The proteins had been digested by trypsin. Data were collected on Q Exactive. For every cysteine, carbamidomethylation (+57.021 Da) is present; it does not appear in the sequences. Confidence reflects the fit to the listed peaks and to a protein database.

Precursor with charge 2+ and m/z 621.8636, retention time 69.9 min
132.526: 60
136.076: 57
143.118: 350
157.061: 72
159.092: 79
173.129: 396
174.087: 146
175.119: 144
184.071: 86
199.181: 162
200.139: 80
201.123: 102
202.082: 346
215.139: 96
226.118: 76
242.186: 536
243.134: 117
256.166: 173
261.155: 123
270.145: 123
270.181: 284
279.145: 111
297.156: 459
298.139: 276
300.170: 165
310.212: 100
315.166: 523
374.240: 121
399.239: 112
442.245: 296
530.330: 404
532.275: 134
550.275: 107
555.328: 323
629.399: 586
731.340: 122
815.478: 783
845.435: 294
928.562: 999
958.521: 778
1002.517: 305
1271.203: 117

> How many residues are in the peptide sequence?
The peptide has 10 residues.

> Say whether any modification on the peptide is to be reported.
Yes. Reportable: formylation on K7.

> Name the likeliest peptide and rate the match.
NSILWVK[Formyl]LNK (fairly high, 90%)

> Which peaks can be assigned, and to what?
159.092 is immonium W, 173.129 is int(SI-CO), 174.087 is a2, 184.071 is b2-H2O, 201.123 is int(SI), 202.082 is b2, 242.186 is int(K[Formyl]L-CO), 256.166 is int(VK[Formyl]), 261.155 is y2, 270.181 is int(K[Formyl]L), 297.156 is b3-H2O, 298.139 is b3-NH3, 300.170 is int(LW), 315.166 is b3, 374.240 is y3, 399.239 is int(LWV), 442.245 is int(WVK[Formyl]), 530.330 is y4, 555.328 is int(LWVK[Formyl]), 629.399 is y5, 815.478 is y6, 928.562 is y7

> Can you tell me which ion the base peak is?
Ion: y7. m/z: 928.562. Corresponds to the last 7 residues (LWVKLNK), charge 1+.

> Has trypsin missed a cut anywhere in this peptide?
Missed sites: 0.

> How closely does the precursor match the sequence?
The theoretical m/z is 621.8639, which gives an error of -0.5 ppm.